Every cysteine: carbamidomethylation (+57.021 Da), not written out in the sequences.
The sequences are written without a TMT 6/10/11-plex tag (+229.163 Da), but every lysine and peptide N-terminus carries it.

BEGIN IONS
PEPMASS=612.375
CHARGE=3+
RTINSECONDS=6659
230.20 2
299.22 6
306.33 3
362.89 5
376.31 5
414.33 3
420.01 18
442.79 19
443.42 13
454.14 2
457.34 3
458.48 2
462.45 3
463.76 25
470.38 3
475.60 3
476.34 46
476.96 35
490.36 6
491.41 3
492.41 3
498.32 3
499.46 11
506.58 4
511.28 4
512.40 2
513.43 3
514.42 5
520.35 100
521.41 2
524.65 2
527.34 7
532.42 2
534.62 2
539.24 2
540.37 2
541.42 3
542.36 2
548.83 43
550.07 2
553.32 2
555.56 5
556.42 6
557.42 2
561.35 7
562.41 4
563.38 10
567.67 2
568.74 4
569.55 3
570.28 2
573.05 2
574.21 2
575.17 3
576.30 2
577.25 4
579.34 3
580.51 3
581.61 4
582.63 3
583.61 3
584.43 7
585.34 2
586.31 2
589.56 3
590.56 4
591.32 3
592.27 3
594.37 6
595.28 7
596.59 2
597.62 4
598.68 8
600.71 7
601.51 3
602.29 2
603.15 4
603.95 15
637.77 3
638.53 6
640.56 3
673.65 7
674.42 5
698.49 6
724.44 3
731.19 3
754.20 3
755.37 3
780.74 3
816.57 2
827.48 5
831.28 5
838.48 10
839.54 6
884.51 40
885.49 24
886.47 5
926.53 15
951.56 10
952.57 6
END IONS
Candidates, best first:
- GGLGPLNIPLLADVTR [0.90]
Molecular formula: C80[13C]4H144N21[15N]O23; Backbone bonds with an ion: 5 of 15; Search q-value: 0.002; From protein: Peroxiredoxin-2 (PRDX2, P32119); Residues: 94-109; Precursor neutral mass: 1834.103 Da; Stretches of unproven order: G1-L3, G4-L6, P9-L11, A12-R16
Peaks accounted for: 420.01 is b(7)^2; 442.79 is y(8)^2; 457.34 is b(3); 476.34 is b(8)^2; 499.46 is y(9)^2; 561.35 is y(5); 603.95 is y(11)-H2O^2; 724.44 is b(6); 838.48 is b(7); 839.54 is b(7) 13C; 884.51 is y(8); 885.49 is y(8) 13C; 951.56 is b(8); 952.57 is b(8) 13C

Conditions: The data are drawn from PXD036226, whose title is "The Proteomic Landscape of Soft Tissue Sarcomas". The sample was sourced from Homo sapiens. FFPE deparaffinisation, heat lysis, FASP trypsin digestion, TMT 11-plex labelling with pooled reference (131C), high-pH reversed-phase fractionation into 10 fractions, nanoLC on C18 50 cm, Orbitrap Fusion Lumos SPS-MS3. Recorded for this sample: material: formalin-fixed paraffin-embedded tumour tissue; clinical group: soft tissue sarcoma; mixed: 10 sarcoma patient samples plus pooled reference; fraction: high-pH fraction 04. Proteins were cut into peptides with trypsin. The peptide ions were fragmented by CID; the mass spectrometer was Orbitrap Fusion Lumos. MS2 resolution: low (0.5 m/z tolerance).